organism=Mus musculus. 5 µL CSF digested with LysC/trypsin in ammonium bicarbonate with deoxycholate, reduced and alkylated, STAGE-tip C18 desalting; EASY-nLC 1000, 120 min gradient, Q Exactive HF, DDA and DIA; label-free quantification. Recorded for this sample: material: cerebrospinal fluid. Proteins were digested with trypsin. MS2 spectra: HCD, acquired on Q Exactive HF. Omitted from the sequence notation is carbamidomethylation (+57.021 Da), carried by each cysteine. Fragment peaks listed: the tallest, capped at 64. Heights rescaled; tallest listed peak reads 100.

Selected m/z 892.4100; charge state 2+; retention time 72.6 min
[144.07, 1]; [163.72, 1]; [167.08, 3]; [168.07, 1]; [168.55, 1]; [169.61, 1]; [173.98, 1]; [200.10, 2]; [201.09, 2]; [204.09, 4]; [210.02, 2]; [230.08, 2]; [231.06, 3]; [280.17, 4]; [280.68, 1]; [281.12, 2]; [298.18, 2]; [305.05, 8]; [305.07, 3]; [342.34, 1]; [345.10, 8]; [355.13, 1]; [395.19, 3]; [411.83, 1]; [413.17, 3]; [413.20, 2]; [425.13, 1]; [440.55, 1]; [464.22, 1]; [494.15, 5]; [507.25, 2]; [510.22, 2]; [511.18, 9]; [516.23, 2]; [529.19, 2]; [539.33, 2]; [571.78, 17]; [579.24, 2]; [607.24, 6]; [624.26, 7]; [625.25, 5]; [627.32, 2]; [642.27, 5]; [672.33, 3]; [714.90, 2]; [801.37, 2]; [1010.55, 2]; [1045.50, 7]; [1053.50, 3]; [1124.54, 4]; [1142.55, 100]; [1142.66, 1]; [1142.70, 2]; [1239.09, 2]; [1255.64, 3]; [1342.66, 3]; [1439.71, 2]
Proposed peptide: DDNPSLPPFERPEAEA
Conf.: 0.99
Elemental formula: C77H114N20O29
Calculated mass: 1782.8061 Da
Error: -0.3 ppm
Intensity explained: 71%
Protein: Albumin (Alb, P07724)
Protein's organism: Mus musculus
Peptide ends: one end was not made by the enzyme
Order not fixed by the main ion series: P8-F9, P12-A16
Fragment annotation: y2-H2O at 201.09, DN internal at 230.08, b2 at 231.06, PSL-H2O internal at 280.17, PSL internal at 298.18, b3 at 345.10, b4-NH3 at 425.13, b5-H2O at 511.18, y5 at 516.23, b5 at 529.19, y10++ at 571.78, b6-H2O at 624.26, b6-NH3 at 625.25, PPFER internal at 627.32, b6 at 642.27, y6 at 672.33, y7 at 801.37, y9 at 1045.50, y10-H2O at 1124.54, y10 at 1142.55, y11 at 1255.64, y12 at 1342.66, y13 at 1439.71